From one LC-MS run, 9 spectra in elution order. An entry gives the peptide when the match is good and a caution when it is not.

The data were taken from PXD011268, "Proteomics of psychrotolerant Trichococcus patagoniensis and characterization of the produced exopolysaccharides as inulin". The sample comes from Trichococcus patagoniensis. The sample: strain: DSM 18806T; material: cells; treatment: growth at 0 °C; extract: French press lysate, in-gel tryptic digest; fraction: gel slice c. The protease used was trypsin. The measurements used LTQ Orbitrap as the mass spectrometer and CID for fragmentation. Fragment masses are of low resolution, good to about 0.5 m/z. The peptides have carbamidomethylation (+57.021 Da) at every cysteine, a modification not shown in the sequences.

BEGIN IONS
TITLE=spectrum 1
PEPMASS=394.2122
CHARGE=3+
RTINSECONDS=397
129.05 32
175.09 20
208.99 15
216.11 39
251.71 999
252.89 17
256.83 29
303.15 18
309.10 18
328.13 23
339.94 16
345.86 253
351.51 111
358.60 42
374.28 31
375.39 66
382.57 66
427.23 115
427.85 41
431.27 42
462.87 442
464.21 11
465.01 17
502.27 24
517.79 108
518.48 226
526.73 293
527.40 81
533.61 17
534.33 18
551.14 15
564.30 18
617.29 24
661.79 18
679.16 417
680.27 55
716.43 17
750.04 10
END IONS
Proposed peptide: GAQAHVDAGAKR
Conf.: 99%
Chemical formula: C48H81N19O16
Monoisotopic mass: 1179.6109 Da
Precursor mass error: +3.3 ppm
Bonds covered: 8 of 11
Termini: one end was not made by the enzyme
Residues the ladder does not order: G1-A2, A10-R12
What each peak is:
y(3) +AKR 374.28
y(4) +G 431.27
y(4)²⁺ 216.11
y(5) +A 502.27
y(5)²⁺ 251.71
y(6) +D 617.29
y(7)²⁺ +V 358.60
y(8)²⁺ +H 427.23
y(9)²⁺ +A 462.87
y(10)²⁺ +Q 526.73
y(10)³⁺ 351.51
b(2) +GA 129.05
b(4) +QA 328.13
b(6) +HV 564.30
b(7) +D 679.16
y(10)-H2O²⁺ 517.79
y(10)-NH3²⁺ 518.48
y(10)-H2O³⁺ or y(10)-NH3³⁺ 345.86
b(7)+i 680.27

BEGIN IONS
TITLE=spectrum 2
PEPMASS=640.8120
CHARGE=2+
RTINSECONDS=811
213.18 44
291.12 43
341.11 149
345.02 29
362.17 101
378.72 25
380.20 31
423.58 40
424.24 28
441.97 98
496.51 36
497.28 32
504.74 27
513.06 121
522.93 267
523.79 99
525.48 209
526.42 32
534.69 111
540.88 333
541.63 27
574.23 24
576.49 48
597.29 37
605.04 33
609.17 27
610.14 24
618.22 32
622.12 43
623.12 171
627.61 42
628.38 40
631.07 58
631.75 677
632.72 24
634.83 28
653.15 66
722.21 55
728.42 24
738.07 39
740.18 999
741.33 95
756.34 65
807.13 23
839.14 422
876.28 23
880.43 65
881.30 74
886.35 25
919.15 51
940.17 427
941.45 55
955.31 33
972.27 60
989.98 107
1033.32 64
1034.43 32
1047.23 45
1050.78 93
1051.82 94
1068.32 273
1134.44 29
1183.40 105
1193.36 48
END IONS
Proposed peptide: PDQTVSQYAGSK
Conf.: 99%
Chemical formula: C54H85N15O21
Monoisotopic mass: 1279.6044 Da
Precursor mass error: +3.9 ppm
Bonds covered: 11 of 11
Termini: one end was not made by the enzyme
Residues the ladder does not order: none
What each peak is:
y(3) +GSK 291.12
y(4) +A 362.17
y(6) +QY 653.15
y(7) +S 740.18
y(8) +V 839.14
y(9) +T 940.17
y(10) +Q 1068.32
y(10)²⁺ 534.69
y(11) +D 1183.40
b(3) +PDQ 341.11
b(4) +T 441.97
b(5) +V 540.88
b(7) +SQ 756.34
b(8) +Y 919.15
b(10) +AG 1047.23
b(11) +S 1134.44
y(4)-NH3 345.02
y(7)-H2O 722.21
b(5)-H2O 522.93
b(7)-H2O 738.07
b(9)-H2O 972.27
a(5) 513.06
parent-H2O²⁺ 631.75
b(5)-H2O+i 523.79
y(7)+i 741.33

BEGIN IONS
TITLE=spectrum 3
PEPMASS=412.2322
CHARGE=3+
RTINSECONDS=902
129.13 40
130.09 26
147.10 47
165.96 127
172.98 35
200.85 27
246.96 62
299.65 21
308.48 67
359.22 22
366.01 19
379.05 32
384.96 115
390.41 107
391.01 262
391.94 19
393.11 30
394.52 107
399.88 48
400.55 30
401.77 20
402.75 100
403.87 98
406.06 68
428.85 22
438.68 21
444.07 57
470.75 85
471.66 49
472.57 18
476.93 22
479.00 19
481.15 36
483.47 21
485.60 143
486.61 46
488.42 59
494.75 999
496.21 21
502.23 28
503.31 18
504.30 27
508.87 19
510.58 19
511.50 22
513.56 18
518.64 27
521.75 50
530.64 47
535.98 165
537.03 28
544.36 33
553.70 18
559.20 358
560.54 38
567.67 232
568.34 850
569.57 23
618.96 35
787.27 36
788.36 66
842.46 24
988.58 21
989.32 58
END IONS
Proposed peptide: VM[Oxidation]TVGDKQ[Deamidated]LVK
Conf.: 99%
Chemical formula: C53H95N13O18S
Monoisotopic mass: 1233.6639 Da
Precursor mass error: +8.8 ppm
Bonds covered: 8 of 10
Residues the ladder does not order: D6-Q8
What each peak is:
y(1) +K 147.10
y(3) +LV 359.22
y(7) 788.36
y(7)²⁺ 394.52
y(8)²⁺ +V 444.07
y(9) +T 988.58
y(9)²⁺ 494.75
y(10)²⁺ +M[Oxidation] 568.34
b(2) +VM[Oxidation] 246.96
b(5) +TVG 504.30
b(8)²⁺ +DKQ[Deamidated] 438.68
b(9) +L 989.32
y(9)-H2O²⁺ 485.60
y(10)-H2O²⁺ 559.20
b(10)-H2O²⁺ 535.98

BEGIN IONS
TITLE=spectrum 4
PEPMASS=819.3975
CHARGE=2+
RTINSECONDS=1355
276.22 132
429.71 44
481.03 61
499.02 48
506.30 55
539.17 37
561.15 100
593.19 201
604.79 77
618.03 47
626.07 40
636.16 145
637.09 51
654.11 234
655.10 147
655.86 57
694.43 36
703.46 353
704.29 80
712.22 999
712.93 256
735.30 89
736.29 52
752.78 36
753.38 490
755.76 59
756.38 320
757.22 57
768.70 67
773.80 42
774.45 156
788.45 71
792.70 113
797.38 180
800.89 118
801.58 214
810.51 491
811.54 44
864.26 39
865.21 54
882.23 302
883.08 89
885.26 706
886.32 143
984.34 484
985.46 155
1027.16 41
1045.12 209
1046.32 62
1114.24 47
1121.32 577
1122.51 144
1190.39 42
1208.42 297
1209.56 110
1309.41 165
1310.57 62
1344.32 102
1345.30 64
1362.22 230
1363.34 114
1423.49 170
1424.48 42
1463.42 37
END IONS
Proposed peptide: TINTSHVEYSTETR
Conf.: 99%
Chemical formula: C68H108N20O27
Monoisotopic mass: 1636.7693 Da
Precursor mass error: +6.8 ppm
Bonds covered: 12 of 13
Termini: one end was not made by the enzyme
Residues the ladder does not order: T11-E12
What each peak is:
y(2) +TR 276.22
y(4) +TE 506.30
y(5) +S 593.19
y(6) +Y 756.38
y(7) +E 885.26
y(8) +V 984.34
y(9) +H 1121.32
y(9)²⁺ 561.15
y(10) +S 1208.42
y(10)²⁺ 604.79
y(11) +T 1309.41
y(12) +N 1423.49
y(12)²⁺ 712.22
y(13)²⁺ +I 768.70
b(6) 654.11
b(7) +V 753.38
b(8) +E 882.23
b(9) +Y 1045.12
b(13) 1463.42
y(10)-H2O 1190.39
y(12)-H2O²⁺ 703.46
b(5)-H2O 499.02
b(6)-H2O 636.16
b(7)-H2O 735.30
b(8)-H2O 864.26
b(8)-NH3 865.21
b(10)-H2O 1114.24
b(12)-H2O 1344.32
a(6) 626.07
parent-H2O²⁺ 810.51
y(6)+i 757.22
b(8)+i 883.08
y(7)+i 886.32
y(8)+i 985.46
y(9)+i 1122.51
y(10)+i 1209.56
y(11)+i 1310.57
y(12)+i 1424.48

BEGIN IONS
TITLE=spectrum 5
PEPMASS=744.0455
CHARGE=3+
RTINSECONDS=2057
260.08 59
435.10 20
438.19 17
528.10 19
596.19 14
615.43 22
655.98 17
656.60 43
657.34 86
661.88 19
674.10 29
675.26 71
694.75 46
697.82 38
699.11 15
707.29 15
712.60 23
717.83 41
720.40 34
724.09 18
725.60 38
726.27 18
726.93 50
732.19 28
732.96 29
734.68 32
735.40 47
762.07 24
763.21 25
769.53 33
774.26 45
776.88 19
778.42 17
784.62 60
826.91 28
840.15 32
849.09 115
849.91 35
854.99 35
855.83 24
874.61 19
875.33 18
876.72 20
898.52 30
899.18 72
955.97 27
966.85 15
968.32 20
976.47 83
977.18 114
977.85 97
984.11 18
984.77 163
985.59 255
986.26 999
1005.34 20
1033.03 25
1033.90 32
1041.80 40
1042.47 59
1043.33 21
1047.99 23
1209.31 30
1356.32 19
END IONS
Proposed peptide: FN[Deamidated]GDVEVKDGFFTVNGKDIK
Conf.: 80%
Competing matches: FNGDVEVKDGFFTVN[Deamidated]GKDIK (prob. 10%)
What each peak is (top candidate):
y(2) +IK 260.08
y(14)²⁺ 784.62
y(15)²⁺ +E 849.09
y(16)²⁺ +V 898.52
y(17)²⁺ +D 955.97
y(18)²⁺ +G 984.77
b(18)²⁺ 986.26
y(6)-NH3 657.34
b(15)-H2O²⁺ 826.91
b(18)-H2O²⁺ 977.18
b(18)-NH3²⁺ 977.85

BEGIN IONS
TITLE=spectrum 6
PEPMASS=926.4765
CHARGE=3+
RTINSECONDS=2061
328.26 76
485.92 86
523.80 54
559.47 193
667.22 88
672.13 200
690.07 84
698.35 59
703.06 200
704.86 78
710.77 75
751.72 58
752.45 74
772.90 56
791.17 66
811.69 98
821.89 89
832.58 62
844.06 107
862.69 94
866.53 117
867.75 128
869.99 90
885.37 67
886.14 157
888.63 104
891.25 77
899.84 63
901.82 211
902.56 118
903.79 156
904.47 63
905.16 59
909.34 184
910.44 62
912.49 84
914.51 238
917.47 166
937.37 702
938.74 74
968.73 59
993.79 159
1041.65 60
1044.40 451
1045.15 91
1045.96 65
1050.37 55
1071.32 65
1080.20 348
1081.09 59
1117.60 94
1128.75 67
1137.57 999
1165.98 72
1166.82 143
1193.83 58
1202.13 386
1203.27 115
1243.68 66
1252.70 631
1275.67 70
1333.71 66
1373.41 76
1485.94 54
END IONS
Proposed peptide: SGETEDATIADIAVATN[Deamidated]AGQIKTGSLSR
Conf.: 95%
Chemical formula: C114H193N33O47
Monoisotopic mass: 2776.3727 Da
Precursor mass error: +12.6 ppm
Bonds covered: 12 of 27
Residues the ladder does not order: S1-E3, T4-E5, D11-A13, T16-N17, G19-R28
What each peak is:
y(10)²⁺ 523.80
y(11) +A 1117.60
y(11)²⁺ 559.47
y(13) +TN[Deamidated] 1333.71
y(13)²⁺ 667.22
y(14)²⁺ +A 703.06
y(15)²⁺ +V 752.45
y(18)²⁺ +DIA 901.82
y(19)²⁺ +A 937.37
y(21)²⁺ +TI 1044.40
y(22)²⁺ +A 1080.20
y(23)²⁺ +D 1137.57
y(25)²⁺ +TE 1252.70
b(7) 690.07
b(8) +T 791.17
b(9) +I 904.47
b(18)²⁺ 866.53
y(23)-H2O²⁺ 1128.75
y(25)-H2O²⁺ 1243.68
b(7)-H2O 672.13
b(17)-H2O²⁺ 821.89
b(19)-H2O²⁺ 886.14
y(24)²⁺ or b(25)²⁺ 1202.13

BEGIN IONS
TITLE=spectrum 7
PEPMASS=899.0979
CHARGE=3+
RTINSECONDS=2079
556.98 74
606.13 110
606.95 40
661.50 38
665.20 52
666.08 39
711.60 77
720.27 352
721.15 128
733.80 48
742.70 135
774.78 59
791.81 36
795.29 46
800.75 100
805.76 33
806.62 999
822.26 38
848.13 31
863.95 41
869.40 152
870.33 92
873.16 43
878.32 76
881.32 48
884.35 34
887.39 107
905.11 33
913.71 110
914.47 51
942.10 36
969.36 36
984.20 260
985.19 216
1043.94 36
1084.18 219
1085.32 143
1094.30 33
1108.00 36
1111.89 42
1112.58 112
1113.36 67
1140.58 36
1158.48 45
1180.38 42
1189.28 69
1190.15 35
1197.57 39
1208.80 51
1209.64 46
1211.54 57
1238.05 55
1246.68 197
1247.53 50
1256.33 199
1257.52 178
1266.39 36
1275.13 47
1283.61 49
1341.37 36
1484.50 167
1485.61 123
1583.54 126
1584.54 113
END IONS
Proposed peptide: YDTTQGRFN[Deamidated]GDVEVKDGFFTVNGK
Conf.: 95%
Chemical formula: C119H175N31O41
Monoisotopic mass: 2694.2562 Da
Precursor mass error: +5.8 ppm
Bonds covered: 14 of 23
Residues the ladder does not order: Y1-T3, G6-R7, G10-D11, V12-E13, G17-F18, F19-N22
What each peak is:
y(6) 665.20
y(8) +GF 869.40
y(9) +D 984.20
y(10) +K 1112.58
y(11) +V 1211.54
y(11)²⁺ 606.13
y(13)²⁺ +VE 720.27
y(16)²⁺ +N[Deamidated]GD 863.95
y(19)²⁺ +GRF 1043.94
y(20)²⁺ +Q 1108.00
y(21)²⁺ +T 1158.48
b(7) 822.26
b(8) +F 969.36
b(9) +N[Deamidated] 1084.18
b(11) +GD 1256.33
b(13) +VE 1484.50
b(13)²⁺ 742.70
b(14) +V 1583.54
b(16)²⁺ +KD 913.71
b(22)²⁺ 1246.68
b(23)²⁺ +G 1275.13
y(7)-NH3 795.29
y(15)²⁺ or y(22)³⁺ 806.62
y(8)+i 870.33
b(9)+i 1085.32
b(11)+i 1257.52
b(13)+i 1485.61
b(14)+i 1584.54

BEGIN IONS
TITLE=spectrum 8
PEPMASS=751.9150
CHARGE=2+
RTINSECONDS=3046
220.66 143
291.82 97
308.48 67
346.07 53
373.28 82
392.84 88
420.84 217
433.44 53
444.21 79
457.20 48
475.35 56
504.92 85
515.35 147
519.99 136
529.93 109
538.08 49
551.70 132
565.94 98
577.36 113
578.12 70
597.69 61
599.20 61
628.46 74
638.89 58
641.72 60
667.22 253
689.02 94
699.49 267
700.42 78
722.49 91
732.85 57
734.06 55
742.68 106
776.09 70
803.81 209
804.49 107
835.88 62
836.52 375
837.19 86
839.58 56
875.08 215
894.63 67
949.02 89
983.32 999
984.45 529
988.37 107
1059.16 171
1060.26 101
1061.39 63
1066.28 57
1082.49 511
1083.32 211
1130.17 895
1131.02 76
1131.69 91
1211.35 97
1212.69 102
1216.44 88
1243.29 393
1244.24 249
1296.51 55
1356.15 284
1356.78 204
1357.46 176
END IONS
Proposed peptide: M[Dioxidation]GAEVFHALAAILK
Conf.: 85%
Chemical formula: C68H111N17O19S
Monoisotopic mass: 1501.7963 Da
Precursor mass error: +12.7 ppm
Bonds covered: 11 of 13
Residues the ladder does not order: M1-G2, L13-K14
What each peak is:
y(3) +ILK 373.28
y(4) +A 444.21
y(5) +A 515.35
y(6) +L 628.46
y(7) +A 699.49
y(8) +H 836.52
y(9) +F 983.32
y(10) +V 1082.49
y(11) +E 1211.35
y(12)²⁺ +A 641.72
b(2) +M[Dioxidation]G 220.66
b(3) +A 291.82
b(4) +E 420.84
b(5) +V 519.99
b(6) +F 667.22
b(8) +HA 875.08
b(9) +L 988.37
b(10) +A 1059.16
b(11) +A 1130.17
b(12) +I 1243.29
a(4) 392.84
a(7) 776.09
parent-H2O²⁺ 742.68
y(7)+i 700.42
y(9)+i 984.45
b(10)+i 1060.26
y(10)+i 1083.32
b(11)+i 1131.02
b(12)+i 1244.24

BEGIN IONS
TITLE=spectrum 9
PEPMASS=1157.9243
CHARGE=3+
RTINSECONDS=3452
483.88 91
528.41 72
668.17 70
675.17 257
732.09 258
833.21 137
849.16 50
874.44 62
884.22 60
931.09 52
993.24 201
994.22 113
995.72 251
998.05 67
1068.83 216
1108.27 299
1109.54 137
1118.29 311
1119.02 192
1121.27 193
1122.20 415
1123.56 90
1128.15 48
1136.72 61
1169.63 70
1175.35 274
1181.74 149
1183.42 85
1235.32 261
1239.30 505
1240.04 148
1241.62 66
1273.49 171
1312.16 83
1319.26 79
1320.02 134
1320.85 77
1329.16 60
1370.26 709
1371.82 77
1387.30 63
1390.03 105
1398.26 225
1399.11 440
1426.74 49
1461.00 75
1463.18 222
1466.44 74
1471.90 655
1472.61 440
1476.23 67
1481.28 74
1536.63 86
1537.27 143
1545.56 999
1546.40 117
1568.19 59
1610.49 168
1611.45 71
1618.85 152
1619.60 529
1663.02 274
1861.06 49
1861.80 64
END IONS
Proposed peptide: VLSQRNPAELPWAELGVEFVLECTGFFM[Oxidation]SK as its M+1 isotope
Conf.: 90%
Competing matches: VLSQRN[Deamidated]PAELPWAELGVEFVLECTGFFM[Oxidation]SK (prob. 5%)
Chemical formula: C158H240N38O46S2
Monoisotopic mass: 3469.7050 Da
Bonds covered: 16 of 29
Residues the ladder does not order: V1-N6, P7-L10, P11-L15, G16-V17
What each peak is (top candidate):
y(5) 675.17
y(6) +G 732.09
y(7) +T 833.21
y(8) +C 993.24
y(9) +E 1122.20
y(10) +L 1235.32
y(12) +FV 1481.28
y(13) +E 1610.49
y(15)²⁺ +GV 884.22
y(20)²⁺ 1181.74
y(24)²⁺ 1387.30
b(10) 1108.27
b(19)²⁺ 1068.83
b(20)²⁺ +V 1118.29
b(21)²⁺ +L 1175.35
b(22)²⁺ +E 1239.30
b(23)²⁺ +C 1320.02
b(24)²⁺ +T 1370.26
b(25)²⁺ +G 1399.11
b(26)²⁺ +F 1471.90
b(27)²⁺ +F 1545.56
b(28)²⁺ +M[Oxidation] 1619.60
b(29)²⁺ +S 1663.02
y(16)-H2O 1861.80
b(8)-NH3 849.16
b(20)-H2O²⁺ 1109.54
b(26)-H2O²⁺ 1463.18
b(27)-H2O²⁺ 1536.63
b(18)²⁺ or y(17)-H2O²⁺ 995.72
b(25)-NH3²⁺ or b(25)-H2O²⁺ 1390.03
y(8)+i 994.22
y(13)+i 1611.45